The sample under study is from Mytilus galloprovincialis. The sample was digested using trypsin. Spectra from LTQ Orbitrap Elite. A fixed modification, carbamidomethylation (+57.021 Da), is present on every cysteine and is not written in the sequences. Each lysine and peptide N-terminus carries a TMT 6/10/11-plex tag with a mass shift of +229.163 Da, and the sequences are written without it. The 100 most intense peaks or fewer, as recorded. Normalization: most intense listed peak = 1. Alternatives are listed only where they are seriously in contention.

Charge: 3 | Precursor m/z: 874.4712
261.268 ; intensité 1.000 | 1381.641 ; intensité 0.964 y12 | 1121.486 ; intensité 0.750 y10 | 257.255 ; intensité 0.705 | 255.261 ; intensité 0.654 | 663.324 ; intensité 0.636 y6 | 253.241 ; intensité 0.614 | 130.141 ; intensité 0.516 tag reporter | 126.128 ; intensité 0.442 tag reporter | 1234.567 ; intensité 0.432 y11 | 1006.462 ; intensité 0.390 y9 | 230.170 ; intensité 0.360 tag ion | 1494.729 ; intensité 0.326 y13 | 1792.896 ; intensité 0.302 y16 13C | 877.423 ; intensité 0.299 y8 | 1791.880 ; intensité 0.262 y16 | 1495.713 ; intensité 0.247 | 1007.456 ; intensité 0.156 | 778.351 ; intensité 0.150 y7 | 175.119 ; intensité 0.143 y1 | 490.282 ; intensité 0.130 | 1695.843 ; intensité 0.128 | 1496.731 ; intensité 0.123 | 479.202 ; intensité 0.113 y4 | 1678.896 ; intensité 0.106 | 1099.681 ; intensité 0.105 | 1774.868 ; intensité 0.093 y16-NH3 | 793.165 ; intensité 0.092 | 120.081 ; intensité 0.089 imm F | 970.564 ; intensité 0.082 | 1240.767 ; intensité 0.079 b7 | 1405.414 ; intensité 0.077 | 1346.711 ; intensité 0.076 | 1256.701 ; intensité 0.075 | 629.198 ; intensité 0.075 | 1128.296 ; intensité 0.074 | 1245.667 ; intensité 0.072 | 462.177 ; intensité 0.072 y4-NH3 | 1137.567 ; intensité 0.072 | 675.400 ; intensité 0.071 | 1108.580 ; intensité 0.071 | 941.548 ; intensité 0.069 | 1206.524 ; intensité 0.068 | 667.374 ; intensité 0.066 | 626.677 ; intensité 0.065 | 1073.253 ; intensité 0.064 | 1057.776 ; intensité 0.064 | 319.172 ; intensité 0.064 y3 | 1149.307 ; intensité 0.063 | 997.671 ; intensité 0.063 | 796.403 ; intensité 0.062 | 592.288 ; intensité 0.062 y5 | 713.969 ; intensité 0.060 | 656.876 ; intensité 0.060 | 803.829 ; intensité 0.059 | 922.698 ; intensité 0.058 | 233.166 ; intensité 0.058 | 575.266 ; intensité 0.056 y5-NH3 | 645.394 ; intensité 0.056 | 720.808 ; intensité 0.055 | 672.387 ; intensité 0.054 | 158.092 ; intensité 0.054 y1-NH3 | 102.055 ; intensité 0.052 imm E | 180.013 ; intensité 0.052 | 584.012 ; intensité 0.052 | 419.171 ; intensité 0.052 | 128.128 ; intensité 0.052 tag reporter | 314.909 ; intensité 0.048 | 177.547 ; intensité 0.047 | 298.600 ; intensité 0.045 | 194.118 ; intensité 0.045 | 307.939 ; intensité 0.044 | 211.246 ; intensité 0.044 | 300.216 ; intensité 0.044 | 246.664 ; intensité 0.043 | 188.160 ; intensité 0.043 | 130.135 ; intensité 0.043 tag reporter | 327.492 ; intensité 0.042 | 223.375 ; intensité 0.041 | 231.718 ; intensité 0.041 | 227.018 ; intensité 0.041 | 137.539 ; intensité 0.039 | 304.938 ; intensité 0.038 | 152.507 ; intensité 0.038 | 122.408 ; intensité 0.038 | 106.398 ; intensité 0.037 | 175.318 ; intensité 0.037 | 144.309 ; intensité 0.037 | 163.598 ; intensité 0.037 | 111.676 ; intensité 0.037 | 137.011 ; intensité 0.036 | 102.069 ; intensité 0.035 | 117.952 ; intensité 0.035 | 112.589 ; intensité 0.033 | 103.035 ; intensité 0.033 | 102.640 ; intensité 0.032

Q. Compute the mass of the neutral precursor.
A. The m/z less the proton mass (1.00728), all multiplied by 3, is 2620.392 Da.

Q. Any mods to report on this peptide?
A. Negative.

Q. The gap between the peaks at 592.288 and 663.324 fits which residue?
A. Taking the difference yields 71.036, in agreement with alanine (A), residue mass 71.037.

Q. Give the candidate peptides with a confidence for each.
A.
* ENKPSIIFIDEVDALCGSR, 0.99

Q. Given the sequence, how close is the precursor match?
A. From the calculated m/z, 874.4718, an error of -0.7 ppm follows.